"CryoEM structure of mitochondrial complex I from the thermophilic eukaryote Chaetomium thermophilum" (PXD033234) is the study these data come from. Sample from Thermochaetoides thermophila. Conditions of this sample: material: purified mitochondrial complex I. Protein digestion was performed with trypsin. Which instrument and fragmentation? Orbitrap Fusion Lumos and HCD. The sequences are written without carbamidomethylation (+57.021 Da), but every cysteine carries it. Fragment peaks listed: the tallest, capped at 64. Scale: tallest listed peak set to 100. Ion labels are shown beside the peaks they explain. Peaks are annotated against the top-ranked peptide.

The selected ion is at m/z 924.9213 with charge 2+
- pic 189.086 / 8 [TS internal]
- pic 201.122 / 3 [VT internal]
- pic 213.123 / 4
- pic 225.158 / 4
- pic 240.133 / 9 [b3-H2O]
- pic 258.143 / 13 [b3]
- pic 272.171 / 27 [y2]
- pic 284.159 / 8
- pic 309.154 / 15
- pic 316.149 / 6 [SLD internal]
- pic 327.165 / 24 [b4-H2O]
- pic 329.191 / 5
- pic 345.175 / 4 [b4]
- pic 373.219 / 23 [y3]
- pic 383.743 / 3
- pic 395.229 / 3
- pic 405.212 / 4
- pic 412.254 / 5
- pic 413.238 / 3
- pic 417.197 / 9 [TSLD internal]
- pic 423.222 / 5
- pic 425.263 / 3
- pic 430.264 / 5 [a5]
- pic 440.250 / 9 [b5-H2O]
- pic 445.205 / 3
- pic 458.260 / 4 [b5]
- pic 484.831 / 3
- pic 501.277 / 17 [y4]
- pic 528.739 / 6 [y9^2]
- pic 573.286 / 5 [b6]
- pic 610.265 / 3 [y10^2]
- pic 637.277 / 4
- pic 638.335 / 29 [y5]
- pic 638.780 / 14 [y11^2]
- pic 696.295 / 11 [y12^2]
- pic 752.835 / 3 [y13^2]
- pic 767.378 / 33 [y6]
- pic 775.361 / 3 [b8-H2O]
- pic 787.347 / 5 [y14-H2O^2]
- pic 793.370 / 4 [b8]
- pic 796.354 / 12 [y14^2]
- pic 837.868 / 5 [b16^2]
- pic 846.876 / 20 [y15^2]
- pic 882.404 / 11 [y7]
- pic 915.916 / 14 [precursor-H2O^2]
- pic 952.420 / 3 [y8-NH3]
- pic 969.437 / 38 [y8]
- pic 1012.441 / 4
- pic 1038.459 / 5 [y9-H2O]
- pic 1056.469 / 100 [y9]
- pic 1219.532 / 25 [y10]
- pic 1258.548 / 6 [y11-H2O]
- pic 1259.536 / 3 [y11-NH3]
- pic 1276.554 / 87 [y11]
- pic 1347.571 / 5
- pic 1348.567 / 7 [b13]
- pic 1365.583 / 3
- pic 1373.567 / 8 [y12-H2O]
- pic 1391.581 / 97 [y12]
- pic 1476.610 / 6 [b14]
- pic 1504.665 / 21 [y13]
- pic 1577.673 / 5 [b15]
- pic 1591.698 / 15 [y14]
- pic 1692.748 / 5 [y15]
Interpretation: GVTSLDGYSSDEHQTPR, near certain, 99%
Modifications: none; Elemental formula: C76H117N23O31; Theoretical neutral mass: 1847.8286 Da; Mass error: -0.3 ppm; Explained intensity: 90%; Protein: General alpha-glucoside permease (CTHT_0027210, G0S6X5); Species: Chaetomium thermophilum; Order not shown by the fragments: G1-V2